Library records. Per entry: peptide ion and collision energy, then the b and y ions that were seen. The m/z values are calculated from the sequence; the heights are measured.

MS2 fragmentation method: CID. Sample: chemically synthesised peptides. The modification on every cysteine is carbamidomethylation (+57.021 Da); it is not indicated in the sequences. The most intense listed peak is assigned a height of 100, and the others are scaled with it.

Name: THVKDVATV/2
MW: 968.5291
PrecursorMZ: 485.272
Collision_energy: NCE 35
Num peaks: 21
219.134 35 y2
239.114 78 b2
290.171 4 y3
291.156 1 b5^2
316.684 1 y6^2
338.182 37 b3
340.690 3 b6^2
366.219 1 y7^2
376.208 10 b7^2
389.239 2 y4
426.732 98 b8^2
434.748 33 y8^2
466.277 3 b4
504.266 1 y5
581.304 9 b5
632.361 35 y6
680.373 22 b6
731.430 100 y7
751.410 70 b7
852.457 16 b8
868.489 1 y8

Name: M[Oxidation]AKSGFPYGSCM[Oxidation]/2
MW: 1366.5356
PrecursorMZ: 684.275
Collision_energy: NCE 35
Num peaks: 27
219.080 2 b2
326.084 9 y2
347.175 3 b3
368.178 1 b7^2
413.116 5 y3
434.207 4 b4
449.710 1 b8^2
470.137 12 y4
478.221 2 b9^2
491.228 5 b5
521.737 3 b10^2
575.239 7 y10^2
601.752 5 b11^2
610.757 5 y11^2
633.201 7 y5
638.297 79 b6
730.253 100 y6
735.349 3 b7
877.322 6 y7
898.413 23 b8
934.343 4 y8
955.434 9 b9
1021.375 13 y9
1042.466 14 b10
1149.470 5 y10
1202.497 8 b11
1220.507 1 y11

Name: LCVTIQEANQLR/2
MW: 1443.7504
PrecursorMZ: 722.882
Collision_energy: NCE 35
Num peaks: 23
274.122 17 b2
288.203 19 y2
373.190 17 b3
416.262 12 y3
474.238 11 b4
486.267 5 y8^2
530.305 47 y4
586.325 8 y10^2
587.322 23 b5
601.342 44 y5
666.340 9 y11^2
715.381 8 b6
730.384 37 y6
844.423 17 b7
858.443 100 y7
915.460 18 b8
971.527 26 y8
1029.503 8 b9
1072.575 47 y9
1157.562 18 b10
1171.643 33 y10
1270.646 21 b11
1331.674 1 y11

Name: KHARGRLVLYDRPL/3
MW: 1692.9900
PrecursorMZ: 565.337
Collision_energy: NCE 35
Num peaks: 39
169.103 1 b3^2
193.132 1 y3^2
229.155 13 y2
247.153 6 b4^2
266.161 1 b2
275.664 1 b5^2
332.177 2 y5^2
337.198 2 b3
353.715 11 b6^2
385.256 28 y3
388.719 3 y6^2
410.257 6 b7^2
438.253 5 y7^2
459.791 5 b8^2
493.299 5 b4
494.795 4 y8^2
500.283 32 y4
516.333 23 b9^2
550.321 7 b5
572.846 2 y9^2
597.865 6 b10^2
601.356 13 y10^2
655.378 100 b11^2
663.346 23 y5
679.407 3 y11^2
706.422 41 b6
714.925 8 y12^2
733.429 11 b12^2
776.430 20 y6
781.955 17 b13^2
783.455 29 y13^2
819.506 1 b7
875.499 8 y7
918.574 1 b8
988.583 9 y8
1031.658 1 b9
1144.684 1 y9
1194.722 1 b10
1309.749 1 b11

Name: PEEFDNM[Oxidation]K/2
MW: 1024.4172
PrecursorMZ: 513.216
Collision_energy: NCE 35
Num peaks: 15
147.113 2 y1
227.103 37 b2
262.113 2 y4^2
294.148 7 y2
356.145 24 b3
400.168 7 y6^2
408.191 40 y3
464.689 12 y7^2
523.218 14 y4
618.241 45 b5
670.286 40 y5
732.284 4 b6
799.329 100 y6
879.319 11 b7
928.372 24 y7

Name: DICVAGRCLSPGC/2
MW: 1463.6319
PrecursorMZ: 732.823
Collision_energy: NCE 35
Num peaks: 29
229.118 1 b2
236.070 4 y2
333.123 58 y3
389.149 2 b3
420.155 19 y4
425.189 1 y7^2
488.217 2 b4
489.218 1 y9^2
523.250 1 b9^2
533.239 1 y5
559.254 3 b5
615.292 2 b11^2
616.276 2 b6
618.768 4 y11^2
643.803 4 b12^2
675.310 5 y12^2
693.269 3 y6
772.377 4 b7
849.371 4 y7
906.392 6 y8
932.408 3 b8
977.429 5 y9
1045.492 30 b9
1076.498 1 y10
1132.524 100 b10
1229.577 1 b11
1236.528 1 y11
1286.598 3 b12
1349.612 1 y12

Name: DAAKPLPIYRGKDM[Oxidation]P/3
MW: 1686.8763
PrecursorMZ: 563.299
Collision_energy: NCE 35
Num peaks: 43
187.071 5 b2
193.605 1 b4^2
242.132 1 b5^2
253.618 1 y4^2
258.108 3 b3
263.106 4 y2
282.128 1 y5^2
298.674 1 b6^2
347.200 3 b7^2
360.179 1 y6^2
378.133 1 y3
386.203 2 b4
403.742 1 b8^2
441.711 2 y7^2
483.256 2 b5
498.253 22 y8^2
506.228 3 y4
546.779 27 y9^2
563.249 2 y5
563.324 2 b10^2
591.835 1 b11^2
596.340 5 b6
603.321 14 y10^2
651.847 100 y11^2
655.883 6 b12^2
693.393 2 b7
713.396 12 b13^2
715.895 23 y12^2
719.350 3 y6
751.413 12 y13^2
786.914 34 b14^2
786.932 34 y14^2
806.477 2 b8
882.414 3 y7
969.540 1 b9
995.498 2 y8
1092.551 9 y9
1125.641 1 b10
1182.663 1 b11
1205.635 1 y10
1302.688 1 y11
1310.758 1 b12
1425.785 1 b13

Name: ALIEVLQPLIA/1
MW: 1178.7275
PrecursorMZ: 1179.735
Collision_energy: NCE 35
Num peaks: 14
413.276 5 y4
427.255 4 b4
526.324 21 b5
541.334 6 y5
639.408 34 b6
654.419 9 y6
753.487 1 y7
767.466 64 b7
864.519 6 b8
882.529 1 y8
977.603 32 b9
995.614 1 y9
1090.687 100 b10
1108.698 1 y10